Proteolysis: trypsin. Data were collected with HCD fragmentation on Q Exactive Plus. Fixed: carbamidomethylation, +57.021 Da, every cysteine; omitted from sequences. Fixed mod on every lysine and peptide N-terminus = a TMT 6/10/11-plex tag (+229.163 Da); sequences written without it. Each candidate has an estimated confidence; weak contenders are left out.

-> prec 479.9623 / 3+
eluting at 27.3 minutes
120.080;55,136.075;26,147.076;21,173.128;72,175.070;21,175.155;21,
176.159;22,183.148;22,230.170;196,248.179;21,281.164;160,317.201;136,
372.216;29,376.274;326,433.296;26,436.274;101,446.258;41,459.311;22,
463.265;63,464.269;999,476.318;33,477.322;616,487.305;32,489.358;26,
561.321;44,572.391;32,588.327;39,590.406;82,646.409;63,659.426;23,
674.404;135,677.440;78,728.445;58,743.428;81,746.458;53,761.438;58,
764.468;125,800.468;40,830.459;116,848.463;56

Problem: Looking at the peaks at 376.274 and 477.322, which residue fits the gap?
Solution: The residue matching the gap of 101.048 is threonine (T), residue mass 101.048.

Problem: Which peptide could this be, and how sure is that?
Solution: SFPISSLTK, very strong

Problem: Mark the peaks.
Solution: 376.274 y1, 477.322 y2, 590.406 y3, 677.440 y4, 764.468 y5, 317.201 b1, 464.269 b2, 561.321 b3, 674.404 b4, 761.438 b5, 848.463 b6, 459.311 y2-H2O, 572.391 y3-H2O, 659.426 y4-H2O, 746.458 y5-H2O, 446.258 b2-H2O, 743.428 b5-H2O, 830.459 b6-H2O, 436.274 a2, 646.409 a4, 147.076 internal SS-CO, 175.070 internal SS, 120.080 immonium F, 230.170 tag ion

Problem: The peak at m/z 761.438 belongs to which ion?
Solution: At m/z 761.438: b5, corresponding to the first 5 residues (SFPIS), charge 1+.

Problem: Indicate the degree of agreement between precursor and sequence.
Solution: A theoretical m/z of 479.9621 puts the error at +0.4 ppm.